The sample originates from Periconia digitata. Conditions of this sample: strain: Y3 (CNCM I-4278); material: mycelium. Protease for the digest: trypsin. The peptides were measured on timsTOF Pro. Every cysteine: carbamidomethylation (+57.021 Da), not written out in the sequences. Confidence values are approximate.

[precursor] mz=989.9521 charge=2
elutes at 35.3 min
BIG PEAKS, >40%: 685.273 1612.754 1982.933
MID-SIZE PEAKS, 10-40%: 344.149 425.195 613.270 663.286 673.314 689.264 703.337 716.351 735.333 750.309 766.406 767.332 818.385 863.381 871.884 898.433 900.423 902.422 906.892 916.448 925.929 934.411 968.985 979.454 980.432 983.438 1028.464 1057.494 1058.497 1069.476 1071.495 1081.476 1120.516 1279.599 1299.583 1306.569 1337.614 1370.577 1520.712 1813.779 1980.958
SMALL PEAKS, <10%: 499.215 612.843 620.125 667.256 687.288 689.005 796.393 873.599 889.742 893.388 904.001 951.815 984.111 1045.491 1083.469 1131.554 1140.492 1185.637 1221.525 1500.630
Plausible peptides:
#1 [Acetyl]-SSQNPTQIFAEDVSEER, fairly high, 90%
Modifications: acetylation on the N-terminus
Elemental formula: C82H127N23O34
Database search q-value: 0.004
Taxon: Periconia digitata
Residues the ladder does not order: S1-N4, P5-I8, E11-R17
Fragment ions: 863.381: y7, 934.411: y8, 1081.476: y9, 1520.712: y13, 898.433: b8, 1045.491: b9, 703.337: y12-H2O++, 767.332: b7-H2O, 1028.464: b9-NH3